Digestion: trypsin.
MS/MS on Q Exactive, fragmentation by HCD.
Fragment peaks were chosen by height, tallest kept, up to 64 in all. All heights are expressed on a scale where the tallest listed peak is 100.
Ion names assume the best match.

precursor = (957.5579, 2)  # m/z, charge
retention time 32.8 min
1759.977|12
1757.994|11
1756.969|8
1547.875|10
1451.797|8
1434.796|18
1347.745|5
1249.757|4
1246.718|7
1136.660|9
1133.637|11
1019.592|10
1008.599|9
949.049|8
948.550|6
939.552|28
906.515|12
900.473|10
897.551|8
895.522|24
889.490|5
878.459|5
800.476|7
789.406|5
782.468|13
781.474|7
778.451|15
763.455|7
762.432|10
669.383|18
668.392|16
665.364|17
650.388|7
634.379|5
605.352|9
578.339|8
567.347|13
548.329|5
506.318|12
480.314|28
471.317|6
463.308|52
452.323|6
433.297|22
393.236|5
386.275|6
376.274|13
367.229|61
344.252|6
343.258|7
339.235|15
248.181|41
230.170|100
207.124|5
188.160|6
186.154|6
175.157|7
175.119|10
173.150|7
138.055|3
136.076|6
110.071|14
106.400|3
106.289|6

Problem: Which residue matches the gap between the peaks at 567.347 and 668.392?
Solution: Here the gap is 101.045, a match for threonine (T) with its residue mass of 101.048.

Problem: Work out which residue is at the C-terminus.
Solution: Lysine, symbol K.

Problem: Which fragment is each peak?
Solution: 376.274 (y1); 463.308 (y2); 578.339 (y3); 665.364 (y4); 778.451 (y5); 906.515 (y6); 1019.592 (y7); 1133.637 (y8); 1246.718 (y9); 1347.745 (y10); 1434.796 (y11); 1547.875 (y12); 367.229 (b1); 480.314 (b2); 567.347 (b3); 668.392 (b4); 781.474 (b5); 895.522 (b6); 1008.599 (b7); 1136.660 (b8); 1249.757 (b9); 1451.797 (b11); 889.490 (y6-17); 650.388 (b4-18); 763.455 (b5-18); 339.235 (a1); 452.323 (a2); 948.550 (precursor-18^2+); 949.049 (precursor-17^2+); 110.071 (imm H); 230.170 (tag ion)

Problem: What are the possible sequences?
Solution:
1. [TMT6plex]-HISTLNIQLSDSK[TMT6plex] [99%]

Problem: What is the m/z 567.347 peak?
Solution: m/z 567.347 = b3; the first 3 residues (HIS), charge 1+.